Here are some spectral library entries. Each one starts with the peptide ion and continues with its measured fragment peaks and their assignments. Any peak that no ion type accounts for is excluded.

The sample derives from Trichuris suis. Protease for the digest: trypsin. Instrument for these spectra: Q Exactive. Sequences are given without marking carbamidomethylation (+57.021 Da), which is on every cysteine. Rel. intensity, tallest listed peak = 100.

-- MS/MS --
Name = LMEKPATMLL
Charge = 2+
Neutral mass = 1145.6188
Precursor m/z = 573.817
ProductMz	INTENSITY	label
84.04	4	imm. E-H2O
84.08	12	imm. K-NH3
86.10	100	imm. L/I
102.06	2	imm. E
104.05	15	imm. M
132.10	9	y1
169.10	2	internal-PA
217.14	17	a2
233.10	2	internal-TM
240.13	5	internal-EK-H2O
245.13	7	b2
245.19	9	y2
252.13	4	internal-PAT-H2O
258.14	4	internal-EK
270.14	5	internal-PAT
374.17	2	b3
389.18	2	internal-MEK
401.19	7	internal-PATM
502.27	3	b4
514.27	5	internal-PATML
645.36	3	y6
753.40	5	b7-H2O
771.41	10	b7
884.44	4	b8-H2O
902.45	11	b8
Assignment confidence: 0.99

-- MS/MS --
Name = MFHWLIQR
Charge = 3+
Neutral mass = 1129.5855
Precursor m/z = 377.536
ProductMz	INTENSITY	label
84.05	4	imm. Q-NH3
86.10	100	imm. L/I
101.07	5	imm. Q
104.05	59	imm. M
110.07	62	imm. H
112.09	5	imm. R-NH3
120.08	40	imm. F
158.09	4	y1-NH3
159.09	40	imm. W
175.12	33	y1
242.15	5	internal-IQ
251.12	4	a2
257.14	16	internal-FH-CO
272.18	4	internal-WL-CO
285.13	50	internal-FH
286.15	18	y2-NH3
296.15	5	internal-HW-CO
300.17	5	internal-WL
303.18	36	y2
324.15	8	internal-HW
398.17	4	b3-H2O
399.23	5	y3-NH3
416.18	16	b3
416.26	45	y3
426.75	20	y6++
471.21	10	internal-FHW
529.35	35	y4
602.26	3	b4
698.40	3	y5-NH3
715.43	69	y5
Assignment confidence: 0.99

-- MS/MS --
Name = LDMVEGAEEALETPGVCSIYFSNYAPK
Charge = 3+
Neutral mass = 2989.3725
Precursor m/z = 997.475
ProductMz	INTENSITY	label
226.16	34	y2-H2O
229.12	25	b2
243.13	9	internal-LE
244.17	100	y2
254.15	24	internal-PGV
256.13	9	internal-TPG
315.20	31	y3
343.14	12	internal-CSI-H2O
349.15	9	internal-FSN
360.16	29	b3
361.16	12	internal-CSI
365.14	8	internal-SNY
414.18	24	internal-PGVC
459.23	12	b4
478.27	10	y4
501.21	10	internal-PGVCS
588.27	11	b5
592.31	13	y5
614.29	9	internal-PGVCSI
679.34	39	y6
716.33	14	b7
801.88	33	y14++
826.41	50	y7
845.37	14	b8
852.41	10	y15++
974.41	16	b9
989.47	90	y8
1027.45	9	b10-H2O
1045.45	29	b10
1102.56	24	y9
1158.53	13	b11
1189.59	32	y10
1448.68	8	y12
1505.71	16	y13
1602.77	38	y14
Assignment confidence: 0.90

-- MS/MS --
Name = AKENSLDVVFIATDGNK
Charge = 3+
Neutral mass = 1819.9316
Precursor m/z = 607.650
ProductMz	INTENSITY	label
129.10	100	y1-H2O
130.09	30	y1-NH3
147.11	45	y1
200.14	16	b2
261.16	15	y2
318.18	24	y3
332.20	9	internal-FIA
433.20	15	y4
530.26	13	b5
534.25	33	y5
587.27	10	y6-H2O
605.29	81	y6
718.38	36	y7
758.37	35	b7
857.44	36	b8
865.44	37	y8
956.51	22	b9
1103.57	12	b10
Assignment confidence: 0.99

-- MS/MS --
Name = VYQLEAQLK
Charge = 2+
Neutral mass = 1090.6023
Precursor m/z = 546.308
ProductMz	INTENSITY	label
84.04	18	imm. E-H2O
84.08	18	imm. K-NH3
86.10	39	imm. L/I
101.07	35	imm. Q
102.06	5	imm. E
129.10	34	y1-H2O
130.09	9	y1-NH3
136.08	100	imm. Y
147.11	15	y1
200.10	6	internal-AQ
201.09	3	internal-EA
214.16	5	internal-QL-CO
215.14	3	internal-LE-CO
225.12	5	internal-LE-H2O
235.14	62	a2
242.15	6	internal-QL
243.13	5	internal-LE
260.20	13	y2
263.14	14	b2
292.13	14	internal-YQ
311.13	5	internal-EAQ-H2O
314.17	3	internal-LEA
329.15	7	internal-EAQ
370.24	4	y3-H2O
371.23	7	y3-NH3
388.26	6	y3
391.20	7	b3
406.24	16	y7-H2O++
459.29	20	y4
570.33	6	y5-H2O
588.34	19	y5
701.42	33	y6
811.47	7	y7-H2O
812.45	21	y7-NH3
829.48	15	y7
992.54	4	y8
Assignment confidence: 0.99

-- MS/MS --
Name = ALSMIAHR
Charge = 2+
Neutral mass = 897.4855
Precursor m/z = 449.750
ProductMz	INTENSITY	label
86.10	84	imm. L/I
104.05	6	imm. M
110.07	8	imm. H
112.09	2	imm. R-NH3
157.13	100	a2
158.09	3	y1-NH3
173.13	3	internal-LS-CO
175.12	27	y1
185.13	33	b2
191.08	9	internal-SM-CO
201.12	3	internal-LS
209.10	4	internal-AH
217.14	4	internal-MI-CO
219.08	9	internal-SM
245.13	1	internal-MI
248.65	4	y4++
254.15	10	b3-H2O
272.16	17	b3
295.15	6	y2-NH3
312.18	9	y2
314.18	3	y5++
332.16	4	internal-LSM
348.68	2	y6-H2O++
357.69	8	y6++
366.19	4	y3-NH3
383.22	39	y3
385.19	2	b4-H2O
403.20	3	b4
414.23	3	y7++
440.74	1	parent-H2O++
479.27	3	y4-NH3
496.30	43	y4
627.34	19	y5
696.37	3	y6-H2O
697.35	5	y6-NH3
714.37	58	y6
Assignment confidence: 0.99